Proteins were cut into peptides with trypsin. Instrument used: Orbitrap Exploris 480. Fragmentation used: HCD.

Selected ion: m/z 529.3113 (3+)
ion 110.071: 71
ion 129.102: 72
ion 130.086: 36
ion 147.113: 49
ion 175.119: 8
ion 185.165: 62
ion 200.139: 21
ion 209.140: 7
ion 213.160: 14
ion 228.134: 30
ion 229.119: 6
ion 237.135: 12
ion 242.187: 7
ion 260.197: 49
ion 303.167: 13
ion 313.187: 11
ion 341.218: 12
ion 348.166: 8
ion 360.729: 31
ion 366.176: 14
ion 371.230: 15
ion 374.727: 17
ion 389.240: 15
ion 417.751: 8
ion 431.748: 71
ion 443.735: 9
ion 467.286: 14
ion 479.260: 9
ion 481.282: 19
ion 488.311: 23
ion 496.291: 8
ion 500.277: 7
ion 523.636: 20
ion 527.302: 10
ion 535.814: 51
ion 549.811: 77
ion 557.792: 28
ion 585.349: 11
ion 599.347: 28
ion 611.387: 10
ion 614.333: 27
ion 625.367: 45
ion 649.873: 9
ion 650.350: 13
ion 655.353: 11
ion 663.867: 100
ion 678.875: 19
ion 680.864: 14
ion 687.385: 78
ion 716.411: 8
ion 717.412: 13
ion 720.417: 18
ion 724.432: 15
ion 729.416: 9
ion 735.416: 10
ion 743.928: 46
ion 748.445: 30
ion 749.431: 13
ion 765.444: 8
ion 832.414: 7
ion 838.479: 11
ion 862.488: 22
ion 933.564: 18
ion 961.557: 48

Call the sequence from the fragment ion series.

The precursor, m/z 529.3113 with charge state 3+, has neutral mass 1584.912 Da.

y ladder (C-terminus first), start = water + proton (19.018):
y1 147.113: +128.095 = K
y2 260.197: +113.084 = L/I
y3 389.240: +129.043 = E
y4 488.311: +99.071 = V
y5 625.367: +137.056 = H
y6 724.432: +99.065 = V
y7 838.479: +114.047 = N
Taking the last y ion from MH+ leaves 747.44 = a gap that this step does not resolve

b-ion ladder, read starting at the N-terminus, from a single proton (1.007):
b2 213.160: +212.153 = a mass that would fit L/I + V
b 611.387: +398.227 = a gap that this step does not resolve
b 748.445: +137.058 = H
b 862.488: +114.043 = N
b 961.557: +99.069 = V

The steps fix [212.153][398.227]HNVHVELK, where a mass stands for residues that they leave open. L stands for leucine or isoleucine, which have the same mass.

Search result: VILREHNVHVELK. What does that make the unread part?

VI weighs 212.152, for the gap of 212.153.
LRE weighs 398.228, for the gap of 398.227.
The whole peptide comes to 1584.910 Da, against 1584.912 measured.

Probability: 99%
Fragment annotation:
  110.07 immonium H
  129.10 y1-18
  130.09 y1-17
  147.11 y1
  185.17 a2
  209.14 int(VH-28)
  213.16 b2
  229.12 int(VE)
  237.14 int(VH)
  242.19 y2-18
  260.20 y2
  313.19 y5^2
  348.17 int(HVE-18)
  366.18 int(HVE)
  371.23 y3-18
  374.73 b6^2
  389.24 y3
  431.75 b7^2
  479.26 int(HVEL)
  481.28 b8^2
  488.31 y4
  496.29 y12^3
  523.64 prec-17^3
  549.81 b9^2
  599.35 b10^2
  611.39 b5
  625.37 y5
  655.35 b11-17^2
  663.87 b11^2
  678.88 y11-17^2
  687.39 y11^2
  724.43 y6
  735.42 y12-17^2
  743.93 y12^2
  748.45 b6
  838.48 y7
  862.49 b7
  933.56 a8
  961.56 b8